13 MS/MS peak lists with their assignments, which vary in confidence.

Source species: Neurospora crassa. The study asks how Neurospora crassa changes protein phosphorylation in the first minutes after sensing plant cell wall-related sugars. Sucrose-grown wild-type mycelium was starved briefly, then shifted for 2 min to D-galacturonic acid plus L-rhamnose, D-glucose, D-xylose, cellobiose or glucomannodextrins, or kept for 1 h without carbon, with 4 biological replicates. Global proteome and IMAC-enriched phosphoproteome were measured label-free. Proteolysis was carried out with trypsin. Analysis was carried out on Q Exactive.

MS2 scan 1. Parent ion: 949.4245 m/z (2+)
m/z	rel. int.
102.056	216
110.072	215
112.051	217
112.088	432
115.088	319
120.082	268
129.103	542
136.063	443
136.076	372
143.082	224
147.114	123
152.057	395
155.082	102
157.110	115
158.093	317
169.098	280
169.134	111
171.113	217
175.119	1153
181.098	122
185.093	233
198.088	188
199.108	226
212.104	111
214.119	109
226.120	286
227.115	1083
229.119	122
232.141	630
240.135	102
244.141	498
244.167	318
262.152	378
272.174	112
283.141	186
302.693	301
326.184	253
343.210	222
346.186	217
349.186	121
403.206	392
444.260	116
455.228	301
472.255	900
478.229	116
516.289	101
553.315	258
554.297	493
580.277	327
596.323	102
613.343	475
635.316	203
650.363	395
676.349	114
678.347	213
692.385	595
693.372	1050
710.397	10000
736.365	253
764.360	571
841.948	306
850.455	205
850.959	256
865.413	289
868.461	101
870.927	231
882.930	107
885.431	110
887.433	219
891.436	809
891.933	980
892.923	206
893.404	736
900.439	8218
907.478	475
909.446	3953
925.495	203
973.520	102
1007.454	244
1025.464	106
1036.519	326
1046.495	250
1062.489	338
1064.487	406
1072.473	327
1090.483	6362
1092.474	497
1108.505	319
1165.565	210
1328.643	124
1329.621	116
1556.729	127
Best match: SRVEYEEGGT(ph)PPLGNGR [99%]
Modified residues: phosphorylation on T10
Monoisotopic mass: 1896.8367 Da
Protein's organism: Neurospora crassa
Order not shown by the fragments: S1-R2
Fragment assignments: y1 175.119 | y2 232.141 | y3 346.186 | y4 403.206 | y5 516.289 | y6 613.343 | y7 710.397 | b2 244.141 | b3 343.210 | b4 472.255 | b5 635.316 | b6 764.360 | b7 893.404 | b9 1007.454 | y1-18 157.110 | y1-17 158.093 | y6-17 596.323 | y7-17 693.372 | y9-98 850.455 | y10-98 907.478 | y11-98 1036.519 | y12-98 1165.565 | y15-98 1556.729 | b2-17 227.115 | b3-17 326.184 | b4-17 455.228 | b10-98 1090.483 | a4 444.260 | a6 736.365 | a7 865.413 | parent-98^2+ 900.439 | internal LG 171.113 | internal VE 229.119 | imm E 102.056 | imm R-17 112.088 | imm Y 136.076

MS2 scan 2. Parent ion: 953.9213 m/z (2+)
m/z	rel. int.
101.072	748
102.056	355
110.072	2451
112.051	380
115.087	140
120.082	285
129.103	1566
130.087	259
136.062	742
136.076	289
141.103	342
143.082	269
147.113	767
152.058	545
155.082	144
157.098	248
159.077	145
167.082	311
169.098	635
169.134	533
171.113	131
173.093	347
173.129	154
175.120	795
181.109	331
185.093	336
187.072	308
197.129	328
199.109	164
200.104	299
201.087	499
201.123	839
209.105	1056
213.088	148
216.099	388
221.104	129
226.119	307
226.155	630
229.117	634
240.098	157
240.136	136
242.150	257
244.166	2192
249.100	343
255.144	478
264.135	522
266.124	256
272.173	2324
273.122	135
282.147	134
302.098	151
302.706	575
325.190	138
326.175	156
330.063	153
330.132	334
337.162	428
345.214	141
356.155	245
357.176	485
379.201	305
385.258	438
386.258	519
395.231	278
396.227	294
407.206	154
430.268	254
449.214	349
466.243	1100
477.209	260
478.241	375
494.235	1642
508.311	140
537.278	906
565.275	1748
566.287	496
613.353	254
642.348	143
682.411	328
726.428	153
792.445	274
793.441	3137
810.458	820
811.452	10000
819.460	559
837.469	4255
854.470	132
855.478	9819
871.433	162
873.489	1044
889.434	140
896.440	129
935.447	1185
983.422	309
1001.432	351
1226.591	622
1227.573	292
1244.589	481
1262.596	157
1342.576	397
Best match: DIQHAPGSNPSSGFS(ph)TPK [35%]; DIQHAPGSNPSS(ph)GFSTPK [20%]; DIQHAPGS(ph)NPSSGFSTPK [15%]; DIQHAPGSNPS(ph)SGFSTPK [15%]
Protein's organism: Neurospora crassa
Fragment assignments (best match): y1 147.113 | y2 244.166 | y3 345.214 | y13 1342.576 | b2 229.117 | b3 357.176 | b4 494.235 | b5 565.275 | y1-18 129.103 | y1-17 130.087 | y2-18 226.155 | y9-98 889.434 | y13-98 1244.589 | b4-17 477.209 | a2 201.123 | a4 466.243 | a5 537.278 | imm Q 101.072 | imm H 110.072 | imm F 120.082

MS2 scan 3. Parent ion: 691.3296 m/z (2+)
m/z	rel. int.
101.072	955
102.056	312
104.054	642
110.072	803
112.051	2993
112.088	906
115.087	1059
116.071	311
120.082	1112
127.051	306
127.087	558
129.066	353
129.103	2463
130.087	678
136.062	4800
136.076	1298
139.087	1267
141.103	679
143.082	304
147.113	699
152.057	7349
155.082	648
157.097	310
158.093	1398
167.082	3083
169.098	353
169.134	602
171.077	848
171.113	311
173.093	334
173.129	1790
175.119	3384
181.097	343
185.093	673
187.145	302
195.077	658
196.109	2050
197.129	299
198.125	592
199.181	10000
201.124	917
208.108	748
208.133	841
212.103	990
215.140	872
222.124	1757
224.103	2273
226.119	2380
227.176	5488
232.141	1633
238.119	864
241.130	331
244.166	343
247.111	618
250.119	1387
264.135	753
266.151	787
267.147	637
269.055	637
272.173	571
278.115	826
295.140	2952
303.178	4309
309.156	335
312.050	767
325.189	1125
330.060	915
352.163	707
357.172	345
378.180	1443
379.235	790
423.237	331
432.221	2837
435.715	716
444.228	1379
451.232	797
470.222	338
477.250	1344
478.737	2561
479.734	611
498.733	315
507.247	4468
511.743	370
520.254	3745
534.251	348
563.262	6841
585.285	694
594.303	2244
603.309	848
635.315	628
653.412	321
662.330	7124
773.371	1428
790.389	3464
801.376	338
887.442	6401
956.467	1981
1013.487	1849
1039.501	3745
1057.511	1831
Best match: ILTS(ph)PQVMEAGR [99%]
Modified residues: phosphorylation on S4
Monoisotopic mass: 1380.6473 Da
Protein's organism: Neurospora crassa
Order not shown by the fragments: T3-S4
Fragment assignments: y1 175.119 | y2 232.141 | y3 303.178 | y4 432.221 | y5 563.262 | y6 662.330 | y7 790.389 | y8 887.442 | y8^2+ 444.228 | b2 227.176 | y1-17 158.093 | y8-17^2+ 435.715 | y9-98 956.467 | y9-98^2+ 478.737 | y10-98 1057.511 | a2 199.181 | internal AG 129.066 | internal LT-28 187.145 | internal LT-18 197.129 | internal PQ-28 198.125 | internal LT 215.140 | internal PQ 226.119 | internal TS(ph) 269.055 | internal PQV 325.189 | imm Q 101.072 | imm E 102.056 | imm M 104.054 | imm R-17 112.088

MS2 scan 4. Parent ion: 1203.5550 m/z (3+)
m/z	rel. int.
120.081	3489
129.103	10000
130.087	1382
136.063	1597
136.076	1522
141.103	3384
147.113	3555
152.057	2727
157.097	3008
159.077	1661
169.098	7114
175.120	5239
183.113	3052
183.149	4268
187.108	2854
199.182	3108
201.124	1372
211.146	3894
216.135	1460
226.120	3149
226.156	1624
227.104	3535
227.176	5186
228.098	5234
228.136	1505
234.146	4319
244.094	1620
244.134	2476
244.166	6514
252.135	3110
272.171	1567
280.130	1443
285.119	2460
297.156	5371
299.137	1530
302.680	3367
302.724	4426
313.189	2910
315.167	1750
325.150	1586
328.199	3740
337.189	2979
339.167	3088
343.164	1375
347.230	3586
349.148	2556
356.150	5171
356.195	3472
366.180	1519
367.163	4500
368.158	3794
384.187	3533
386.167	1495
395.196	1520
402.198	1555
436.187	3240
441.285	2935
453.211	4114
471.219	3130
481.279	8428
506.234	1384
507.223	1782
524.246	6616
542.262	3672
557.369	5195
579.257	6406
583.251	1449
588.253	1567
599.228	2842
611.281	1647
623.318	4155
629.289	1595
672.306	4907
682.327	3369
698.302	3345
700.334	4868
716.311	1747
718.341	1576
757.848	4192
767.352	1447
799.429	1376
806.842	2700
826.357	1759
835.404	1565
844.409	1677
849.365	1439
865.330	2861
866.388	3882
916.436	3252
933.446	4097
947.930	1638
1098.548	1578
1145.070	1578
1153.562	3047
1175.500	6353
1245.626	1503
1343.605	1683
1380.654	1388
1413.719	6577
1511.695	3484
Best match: GVSSASASAPAPAPEEENVQFAPAPSSEVQHPAS(ph)PK [90%]
Modified residues: phosphorylation on S34
Monoisotopic mass: 3607.6468 Da
Protein's organism: Neurospora crassa
Order not shown by the fragments: G1-V2, S4-A5, S6-A9, P10-A22, P23-A24, P25-Q30, P32-S34
Fragment assignments: y1 147.113 | y2 244.166 | y5 579.257 | y6 716.311 | y12 1343.605 | y12^2+ 672.306 | y14 1511.695 | b2 157.097 | b3 244.134 | b5 402.198 | b9 718.341 | y1-17 130.087 | y2-18 226.156 | y3-98 313.189 | y5-98 481.279 | y6-18 698.302 | y7-18 826.357 | y12-98 1245.626 | y12-98^2+ 623.318 | y14-98 1413.719 | b3-18 226.120 | b5-18 384.187 | b6-18 471.219 | b7-18 542.262 | b8-18 629.289 | b9-18 700.334 | a2 129.103 | a3 216.135 | internal ENV-18 325.150 | internal APAP 337.189 | internal ENV 343.164 | internal PAPE 395.196 | imm F 120.081

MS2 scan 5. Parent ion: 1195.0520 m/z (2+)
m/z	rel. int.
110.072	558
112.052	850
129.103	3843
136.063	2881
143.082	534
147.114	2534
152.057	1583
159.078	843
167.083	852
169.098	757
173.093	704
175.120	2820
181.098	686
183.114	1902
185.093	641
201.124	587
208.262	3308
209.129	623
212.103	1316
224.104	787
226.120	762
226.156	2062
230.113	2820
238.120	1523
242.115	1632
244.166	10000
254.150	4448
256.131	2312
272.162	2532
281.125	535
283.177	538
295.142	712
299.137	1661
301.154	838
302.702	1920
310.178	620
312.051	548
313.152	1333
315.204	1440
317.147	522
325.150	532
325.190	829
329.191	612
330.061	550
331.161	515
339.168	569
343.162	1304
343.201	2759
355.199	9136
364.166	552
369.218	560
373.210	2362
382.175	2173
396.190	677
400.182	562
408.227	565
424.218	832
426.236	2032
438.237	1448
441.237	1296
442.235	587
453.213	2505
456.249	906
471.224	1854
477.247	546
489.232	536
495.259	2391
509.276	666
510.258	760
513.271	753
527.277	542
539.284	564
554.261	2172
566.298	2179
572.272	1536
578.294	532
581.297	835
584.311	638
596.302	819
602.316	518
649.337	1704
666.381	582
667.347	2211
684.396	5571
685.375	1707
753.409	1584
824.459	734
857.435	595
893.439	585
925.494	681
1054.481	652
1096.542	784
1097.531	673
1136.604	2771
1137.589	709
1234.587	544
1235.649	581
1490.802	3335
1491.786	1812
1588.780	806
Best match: LSAASTATPSAVAS(ph)ATAS(ph)PTLEPK [70%]; LSAASTAT(ph)PSAVASATAS(ph)PTLEPK [20%]; LSAASTATPS(ph)AVASATAS(ph)PTLEPK [5%]
Protein's organism: Neurospora crassa
Fragment assignments (best match): y1 147.114 | y2 244.166 | y3 373.210 | y6 684.396 | b2 201.124 | b3 272.162 | b4 343.201 | b7 602.316 | y1-18 129.103 | y2-18 226.156 | y3-18 355.199 | y6-18 666.381 | y7-98 753.409 | y8-98 824.459 | y9-98 925.494 | y12-98 1234.587 | y16-98 1588.780 | b2-18 183.114 | b3-18 254.150 | b4-18 325.190 | b6-18 513.271 | b7-18 584.311 | a4 315.204 | internal SAA-18 212.103 | internal SAA 230.113 | internal PSA-18 238.120 | internal PSA 256.131 | internal SAAS 317.147 | internal AAST 331.161 | internal PSAVA 426.236 | internal PTLE 441.237

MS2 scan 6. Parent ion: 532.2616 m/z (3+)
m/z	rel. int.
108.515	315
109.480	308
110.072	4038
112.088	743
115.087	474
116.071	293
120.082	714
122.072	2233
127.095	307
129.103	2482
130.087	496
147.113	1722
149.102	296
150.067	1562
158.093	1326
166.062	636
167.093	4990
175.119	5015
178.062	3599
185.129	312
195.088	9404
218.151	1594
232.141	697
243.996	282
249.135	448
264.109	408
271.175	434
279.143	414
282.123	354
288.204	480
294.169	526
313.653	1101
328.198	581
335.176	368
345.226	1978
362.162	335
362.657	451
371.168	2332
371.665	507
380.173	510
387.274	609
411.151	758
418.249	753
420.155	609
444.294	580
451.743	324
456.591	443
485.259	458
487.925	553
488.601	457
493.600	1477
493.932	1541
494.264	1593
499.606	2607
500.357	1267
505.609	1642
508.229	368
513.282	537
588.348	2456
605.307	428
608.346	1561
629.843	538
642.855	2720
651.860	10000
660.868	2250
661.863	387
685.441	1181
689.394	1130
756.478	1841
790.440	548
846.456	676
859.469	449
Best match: GHSSRLS(ph)TTGSVLGR [70%]; GHSS(ph)RLSTTGSVLGR [25%]; GHSSRLST(ph)TGSVLGR [5%]
Protein's organism: Neurospora crassa
Fragment assignments (best match): y1 175.119 | y2 232.141 | y3 345.226 | y4 444.294 | y6 588.348 | y7 689.394 | y8 790.440 | b2 195.088 | b3 282.123 | y1-17 158.093 | y3-17 328.198 | y9-98 859.469 | y11-17^2+ 605.307 | y12-98^2+ 608.346 | y13-98^2+ 651.860 | b3-18 264.109 | b5-17 508.229 | a2 167.093 | parent-98^3+ 499.606 | imm H 110.072 | imm R-17 112.088

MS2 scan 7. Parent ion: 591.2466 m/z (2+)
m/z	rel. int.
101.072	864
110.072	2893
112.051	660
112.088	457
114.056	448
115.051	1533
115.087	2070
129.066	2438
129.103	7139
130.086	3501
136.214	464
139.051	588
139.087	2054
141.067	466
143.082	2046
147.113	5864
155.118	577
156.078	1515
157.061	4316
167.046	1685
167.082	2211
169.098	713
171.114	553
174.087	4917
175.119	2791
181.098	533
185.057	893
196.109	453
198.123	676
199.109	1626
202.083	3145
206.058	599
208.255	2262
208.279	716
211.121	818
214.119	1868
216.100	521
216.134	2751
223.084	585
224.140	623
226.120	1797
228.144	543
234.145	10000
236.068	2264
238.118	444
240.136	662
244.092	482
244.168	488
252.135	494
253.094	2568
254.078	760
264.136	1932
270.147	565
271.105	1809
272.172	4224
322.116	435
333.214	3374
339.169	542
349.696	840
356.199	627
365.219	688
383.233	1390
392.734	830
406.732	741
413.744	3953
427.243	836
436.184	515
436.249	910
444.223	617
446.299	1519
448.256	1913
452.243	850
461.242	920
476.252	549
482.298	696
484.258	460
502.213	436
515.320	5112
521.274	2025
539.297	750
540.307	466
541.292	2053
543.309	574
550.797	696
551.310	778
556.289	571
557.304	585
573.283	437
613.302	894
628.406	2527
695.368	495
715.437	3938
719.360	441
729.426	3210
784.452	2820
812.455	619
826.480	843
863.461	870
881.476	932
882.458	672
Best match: NSS(ph)SLS(ph)LVSK [85%]; NS(ph)SSLS(ph)LVSK [10%]
Modified residues: phosphorylation on S3 and phosphorylation on S6
Monoisotopic mass: 1180.4778 Da
Protein's organism: Neurospora crassa
Order not shown by the fragments: N1-S2, S3-L5
Fragment assignments (best match): y1 147.113 | y2 234.145 | y3 333.214 | y4 446.299 | y5 613.302 | b2 202.083 | y1-18 129.103 | y1-17 130.086 | y2-18 216.134 | y5-98 515.320 | y6-98 628.406 | y7-98 715.437 | b2-17 185.057 | b3-98 271.105 | a2 174.087

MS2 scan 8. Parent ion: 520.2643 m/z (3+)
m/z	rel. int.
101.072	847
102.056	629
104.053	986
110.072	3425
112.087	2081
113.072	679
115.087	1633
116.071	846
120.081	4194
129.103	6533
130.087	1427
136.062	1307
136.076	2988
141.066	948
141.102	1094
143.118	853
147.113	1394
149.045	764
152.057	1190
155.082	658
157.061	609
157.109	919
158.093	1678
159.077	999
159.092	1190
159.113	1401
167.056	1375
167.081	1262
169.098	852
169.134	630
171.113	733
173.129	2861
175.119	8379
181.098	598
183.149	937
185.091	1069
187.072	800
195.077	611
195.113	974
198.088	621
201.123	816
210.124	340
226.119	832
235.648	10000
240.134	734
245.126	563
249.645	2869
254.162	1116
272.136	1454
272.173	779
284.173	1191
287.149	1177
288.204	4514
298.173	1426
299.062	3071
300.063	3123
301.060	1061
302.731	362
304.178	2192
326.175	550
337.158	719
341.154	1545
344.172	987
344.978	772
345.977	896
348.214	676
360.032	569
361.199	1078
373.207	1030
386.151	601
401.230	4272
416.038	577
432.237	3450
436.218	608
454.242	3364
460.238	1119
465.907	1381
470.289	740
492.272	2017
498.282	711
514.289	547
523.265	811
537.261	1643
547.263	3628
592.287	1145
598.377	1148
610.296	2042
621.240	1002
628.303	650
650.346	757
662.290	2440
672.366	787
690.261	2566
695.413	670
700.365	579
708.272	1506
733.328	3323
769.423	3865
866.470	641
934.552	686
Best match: FRPPPPPSS(ph)IDLR [50%]; FRPPPPPS(ph)SIDLR [50%]
Protein's organism: Neurospora crassa
Fragment assignments (best match): y1 175.119 | y2 288.204 | y11^2+ 628.303 | b2 304.178 | b3 401.230 | b4 498.282 | b4^2+ 249.645 | b5^2+ 298.173 | y1-18 157.109 | y1-17 158.093 | y6-98 672.366 | y7-98 769.423 | y8-98 866.470 | b2-17 287.149 | a4 470.289 | imm R-17 112.087 | imm F 120.081

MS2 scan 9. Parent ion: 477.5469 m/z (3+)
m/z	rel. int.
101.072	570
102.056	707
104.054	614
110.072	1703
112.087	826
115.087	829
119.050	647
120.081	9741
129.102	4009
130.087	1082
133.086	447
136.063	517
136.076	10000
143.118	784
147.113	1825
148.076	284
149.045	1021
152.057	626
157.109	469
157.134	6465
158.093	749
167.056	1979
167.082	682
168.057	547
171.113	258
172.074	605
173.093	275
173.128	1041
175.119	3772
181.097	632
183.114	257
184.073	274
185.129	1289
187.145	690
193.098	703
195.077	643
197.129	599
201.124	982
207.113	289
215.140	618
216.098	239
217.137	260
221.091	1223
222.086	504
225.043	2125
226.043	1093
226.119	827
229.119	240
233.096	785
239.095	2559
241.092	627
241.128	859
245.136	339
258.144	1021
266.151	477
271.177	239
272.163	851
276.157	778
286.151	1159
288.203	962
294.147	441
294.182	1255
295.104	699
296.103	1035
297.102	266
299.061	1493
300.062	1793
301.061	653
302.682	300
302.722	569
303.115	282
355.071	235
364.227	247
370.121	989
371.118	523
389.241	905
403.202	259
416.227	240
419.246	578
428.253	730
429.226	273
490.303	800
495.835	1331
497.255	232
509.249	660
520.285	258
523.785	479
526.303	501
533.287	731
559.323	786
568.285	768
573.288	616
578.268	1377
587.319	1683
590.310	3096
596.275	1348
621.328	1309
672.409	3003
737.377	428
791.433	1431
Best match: REPS(ph)GSFGNMLR [55%]; REPSGS(ph)FGNMLR [45%]
Protein's organism: Neurospora crassa
Fragment assignments (best match): y1 175.119 | y2 288.203 | y3 419.246 | y4 533.287 | y5 590.310 | y6 737.377 | b2 286.151 | y1-18 157.109 | y1-17 158.093 | y2-17 271.177 | b5-98 509.249 | b6-98 596.275 | internal GNM 303.115 | imm E 102.056 | imm M 104.054 | imm R-17 112.087 | imm F 120.081

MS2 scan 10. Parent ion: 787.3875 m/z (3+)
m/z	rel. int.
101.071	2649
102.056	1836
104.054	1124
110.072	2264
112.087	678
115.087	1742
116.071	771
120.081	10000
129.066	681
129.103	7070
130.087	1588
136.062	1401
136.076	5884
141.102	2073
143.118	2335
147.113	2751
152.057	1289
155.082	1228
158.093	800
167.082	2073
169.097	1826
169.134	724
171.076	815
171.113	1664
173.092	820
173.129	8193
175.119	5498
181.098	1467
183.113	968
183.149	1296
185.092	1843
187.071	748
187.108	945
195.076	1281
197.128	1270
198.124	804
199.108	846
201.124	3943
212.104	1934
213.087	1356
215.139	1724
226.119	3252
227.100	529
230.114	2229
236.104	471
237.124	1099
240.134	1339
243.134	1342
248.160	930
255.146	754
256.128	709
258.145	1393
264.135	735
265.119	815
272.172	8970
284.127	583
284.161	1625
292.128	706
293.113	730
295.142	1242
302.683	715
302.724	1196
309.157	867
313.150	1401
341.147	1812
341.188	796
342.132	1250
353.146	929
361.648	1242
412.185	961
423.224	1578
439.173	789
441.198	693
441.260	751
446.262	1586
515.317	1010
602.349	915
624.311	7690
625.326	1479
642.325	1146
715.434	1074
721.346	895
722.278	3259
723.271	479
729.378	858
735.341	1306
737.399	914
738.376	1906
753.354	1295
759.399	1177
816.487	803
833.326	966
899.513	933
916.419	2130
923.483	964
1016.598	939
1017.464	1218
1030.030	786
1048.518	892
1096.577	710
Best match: KSSIVSITTVTQTYEPADS(ph)PR [99%]
Modified residues: phosphorylation on S19
Monoisotopic mass: 2359.1308 Da
Protein's organism: Neurospora crassa
Order not shown by the fragments: K1-V5, T9-V10, T11-E15, P16-D18
Fragment assignments: y1 175.119 | y2 272.172 | y3 439.173 | y6 722.278 | y6^2+ 361.648 | b5 515.317 | b6 602.349 | b7 715.434 | b8 816.487 | b10 1016.598 | y1-17 158.093 | y2-17 255.146 | y3-98 341.188 | y5-98^2+ 264.135 | y6-98 624.311 | y7-98 753.354 | y7-18 833.326 | y8-98 916.419 | y9-98 1017.464 | b2-18 198.124 | b2-17 199.108 | b9-18 899.513 | imm Q 101.071 | imm E 102.056 | imm R-17 112.087 | imm Y 136.076

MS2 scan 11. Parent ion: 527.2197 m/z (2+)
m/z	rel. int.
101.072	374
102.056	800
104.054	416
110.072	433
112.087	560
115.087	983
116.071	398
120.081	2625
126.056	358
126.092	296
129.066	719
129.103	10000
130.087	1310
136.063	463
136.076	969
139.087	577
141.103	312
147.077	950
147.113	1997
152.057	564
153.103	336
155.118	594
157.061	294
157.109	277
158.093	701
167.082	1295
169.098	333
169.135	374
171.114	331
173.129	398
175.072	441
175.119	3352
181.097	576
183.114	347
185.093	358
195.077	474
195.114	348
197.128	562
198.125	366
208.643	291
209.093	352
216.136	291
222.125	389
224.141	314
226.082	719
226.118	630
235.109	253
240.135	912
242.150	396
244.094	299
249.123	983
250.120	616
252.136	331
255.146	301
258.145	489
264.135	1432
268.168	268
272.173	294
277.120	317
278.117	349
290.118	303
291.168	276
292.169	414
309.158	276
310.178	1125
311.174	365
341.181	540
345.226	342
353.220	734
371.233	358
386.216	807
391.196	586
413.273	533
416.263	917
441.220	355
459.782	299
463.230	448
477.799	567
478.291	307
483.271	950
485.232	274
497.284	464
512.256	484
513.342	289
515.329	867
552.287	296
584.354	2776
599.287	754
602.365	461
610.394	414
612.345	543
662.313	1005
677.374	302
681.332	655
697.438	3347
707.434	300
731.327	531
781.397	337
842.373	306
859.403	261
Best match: SSS(ph)LSAMYK [80%]
Fragment assignments: y1 147.113 | y2 310.178 | y3 441.220 | y4 512.256 | y5 599.287 | b2 175.072 | y1-18 129.103 | y1-17 130.087 | y2-18 292.169 | y7-98 781.397 | y7-98^2+ 391.196 | b2-18 157.061 | b3-98 244.094 | a2 147.077 | imm M 104.054 | imm Y 136.076

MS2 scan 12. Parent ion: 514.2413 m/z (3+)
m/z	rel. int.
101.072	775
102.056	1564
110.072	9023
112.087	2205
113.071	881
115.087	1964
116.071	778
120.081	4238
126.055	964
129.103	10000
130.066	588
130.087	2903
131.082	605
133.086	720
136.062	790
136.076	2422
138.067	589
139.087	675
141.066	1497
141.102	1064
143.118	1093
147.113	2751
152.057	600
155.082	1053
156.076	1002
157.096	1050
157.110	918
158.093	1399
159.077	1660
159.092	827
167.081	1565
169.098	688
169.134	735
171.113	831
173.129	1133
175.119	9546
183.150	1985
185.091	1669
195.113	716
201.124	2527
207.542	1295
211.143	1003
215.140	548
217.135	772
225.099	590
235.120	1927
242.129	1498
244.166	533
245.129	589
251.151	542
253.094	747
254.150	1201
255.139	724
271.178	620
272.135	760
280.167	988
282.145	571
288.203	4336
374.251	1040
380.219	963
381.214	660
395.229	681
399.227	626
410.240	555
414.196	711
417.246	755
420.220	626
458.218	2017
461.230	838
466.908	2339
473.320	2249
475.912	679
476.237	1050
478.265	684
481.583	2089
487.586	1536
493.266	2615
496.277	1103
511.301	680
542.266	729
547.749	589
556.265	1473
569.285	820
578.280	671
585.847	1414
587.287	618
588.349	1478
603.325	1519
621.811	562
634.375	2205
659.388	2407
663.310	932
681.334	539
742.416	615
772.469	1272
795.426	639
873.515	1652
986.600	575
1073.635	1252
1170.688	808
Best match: RMTS(ph)PERWEIR [80%]; RMT(ph)SPERWEIR [15%]
Protein's organism: Neurospora crassa
Fragment assignments (best match): y1 175.119 | y2 288.203 | y3 417.246 | y4 603.325 | y5^2+ 380.219 | y7^2+ 493.266 | y1-18 157.110 | y1-17 158.093 | y2-17 271.178 | b4-98 458.218 | parent-98^3+ 481.583 | imm E 102.056 | imm R-17 112.087 | imm W 159.092

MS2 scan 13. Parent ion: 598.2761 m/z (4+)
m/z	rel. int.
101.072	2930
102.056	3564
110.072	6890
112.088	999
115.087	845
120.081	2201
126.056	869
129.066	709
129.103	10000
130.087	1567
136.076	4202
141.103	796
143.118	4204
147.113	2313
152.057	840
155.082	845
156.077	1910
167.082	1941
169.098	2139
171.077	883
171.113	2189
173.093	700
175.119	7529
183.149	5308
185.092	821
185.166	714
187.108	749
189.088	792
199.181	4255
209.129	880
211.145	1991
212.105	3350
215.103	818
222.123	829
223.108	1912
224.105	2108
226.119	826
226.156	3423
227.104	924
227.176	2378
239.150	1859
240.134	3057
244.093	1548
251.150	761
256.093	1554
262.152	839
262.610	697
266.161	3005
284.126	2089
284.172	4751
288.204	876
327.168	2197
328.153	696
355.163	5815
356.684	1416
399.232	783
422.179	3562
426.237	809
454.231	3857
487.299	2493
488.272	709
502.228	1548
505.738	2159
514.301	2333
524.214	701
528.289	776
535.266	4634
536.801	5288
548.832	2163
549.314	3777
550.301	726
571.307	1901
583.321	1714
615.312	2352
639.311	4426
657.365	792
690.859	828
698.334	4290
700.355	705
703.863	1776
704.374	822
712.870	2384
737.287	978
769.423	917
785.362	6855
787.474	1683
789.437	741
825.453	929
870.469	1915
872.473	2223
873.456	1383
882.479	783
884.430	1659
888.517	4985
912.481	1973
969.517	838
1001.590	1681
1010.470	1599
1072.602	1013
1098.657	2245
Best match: VDS(ph)AVQGLEATS(ph)PPKESHIHK [95%]
Modified residues: phosphorylation on S3 and phosphorylation on S12
Monoisotopic mass: 2389.0716 Da
Protein's organism: Neurospora crassa
Order not shown by the fragments: V1-D2, S3-G7, L8-S12, P14-I19
Fragment assignments: y1 147.113 | y2 284.172 | y8^2+ 488.272 | y9^2+ 536.801 | b2 215.103 | b7 737.287 | y1-18 129.103 | y1-17 130.087 | y2-18 266.161 | y9-17^2+ 528.289 | y10-98^2+ 571.307 | b3-98 284.126 | b4-98 355.163 | b5-98 454.231 | b7-98 639.311 | a2 187.108 | imm Q 101.072 | imm E 102.056 | imm H 110.072